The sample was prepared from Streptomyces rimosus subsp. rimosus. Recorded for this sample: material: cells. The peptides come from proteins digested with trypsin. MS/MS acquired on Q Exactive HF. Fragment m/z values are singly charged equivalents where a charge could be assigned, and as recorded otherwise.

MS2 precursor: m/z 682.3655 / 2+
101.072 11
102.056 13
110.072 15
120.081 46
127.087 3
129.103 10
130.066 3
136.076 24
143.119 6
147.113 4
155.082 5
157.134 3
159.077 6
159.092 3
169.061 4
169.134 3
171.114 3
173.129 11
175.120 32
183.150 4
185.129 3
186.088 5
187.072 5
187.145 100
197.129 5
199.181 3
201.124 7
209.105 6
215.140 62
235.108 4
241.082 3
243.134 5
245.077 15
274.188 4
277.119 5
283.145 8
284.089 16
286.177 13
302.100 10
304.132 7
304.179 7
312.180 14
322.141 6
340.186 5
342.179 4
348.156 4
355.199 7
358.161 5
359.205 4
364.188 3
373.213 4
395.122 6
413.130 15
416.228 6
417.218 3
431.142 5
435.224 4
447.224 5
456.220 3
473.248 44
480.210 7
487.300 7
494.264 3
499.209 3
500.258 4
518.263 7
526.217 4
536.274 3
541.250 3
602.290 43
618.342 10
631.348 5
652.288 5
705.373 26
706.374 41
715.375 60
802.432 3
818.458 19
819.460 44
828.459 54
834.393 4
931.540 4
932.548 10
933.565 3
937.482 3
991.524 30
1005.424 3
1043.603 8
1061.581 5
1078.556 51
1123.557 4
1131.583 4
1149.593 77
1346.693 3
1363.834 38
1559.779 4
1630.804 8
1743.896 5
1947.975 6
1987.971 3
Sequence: TLASYLIEGGPSR (prob. 99%)
Elemental formula: C60H98N16O20
Monoisotopic mass: 1362.7143 Da
Precursor mass error: +1.6 ppm
Share of listed intensity explained: 56%
From protein: Uroporphyrinogen decarboxylase (hemE, A0ABY3Z152)
Position in protein: 158-170
Peaks accounted for: a2 (187.145) | y11 (1149.593) | b2 (215.140) | y7 (715.375) | y8 (828.459) | y10 (1078.556) | y5 (473.248) | y6 (602.290) | y1 (175.120) | y9 (991.524) | Y immonium (136.076) | b3 (286.177) | E immonium (102.056) | b4-H2O (355.199) | int ASY-H2O (304.132) | b5-H2O (518.263) | y4 (416.228) | int ASY (322.141) | int AS (159.077) | int GP (155.082) | int IE (243.134) | b2-H2O (197.129) | b6-H2O (631.348) | int EG (187.072) | int EG-H2O (169.061) | y3 (359.205) | b4 (373.213) | y11-H2O (1131.583) | y3-NH3 (342.179) | int LASY (435.224) | int SYL (364.188) | int GP-CO (127.087) | y5-NH3 (456.220) | int LA-CO (157.134) | int LA (185.129) | b5 (536.274)